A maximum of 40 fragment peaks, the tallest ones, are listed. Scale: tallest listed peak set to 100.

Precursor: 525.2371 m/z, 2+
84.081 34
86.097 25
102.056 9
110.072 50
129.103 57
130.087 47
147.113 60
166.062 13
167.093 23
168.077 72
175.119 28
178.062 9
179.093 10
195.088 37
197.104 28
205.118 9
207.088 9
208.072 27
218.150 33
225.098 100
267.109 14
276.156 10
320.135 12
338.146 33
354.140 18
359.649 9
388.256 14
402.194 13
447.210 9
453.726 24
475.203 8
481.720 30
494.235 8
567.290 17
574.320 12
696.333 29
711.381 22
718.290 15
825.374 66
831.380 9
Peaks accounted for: 102.056 is imm. E; 110.072 is imm. H; 175.119 is y1+; 197.104 is a2+; 207.088 is b2-H2O+; 225.098 is b2+; 354.140 is b3+; 481.720 is y7++; 567.290 is y4+; 696.333 is y5+; 825.374 is y6+
Call: SHEEYTQR (99%)
Mods: none | Molecular formula: C43H64N14O17 | Calculated monoisotopic mass: 1048.4574 Da | Share of listed intensity explained: 37% | Bonds covered: 5 of 7 | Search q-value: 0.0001 | From protein: Modifier of cell death (mcd-1, B7FAS0) | Position in protein: 714-721 | Species: Caenorhabditis elegans | Precursor neutral mass: 1048.460 Da

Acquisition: Species listed for the study: Caenorhabditis elegans and Homo sapiens. Protease for the digest: trypsin. For these measurements the instrument was Q Exactive HF and fragmentation was done by HCD.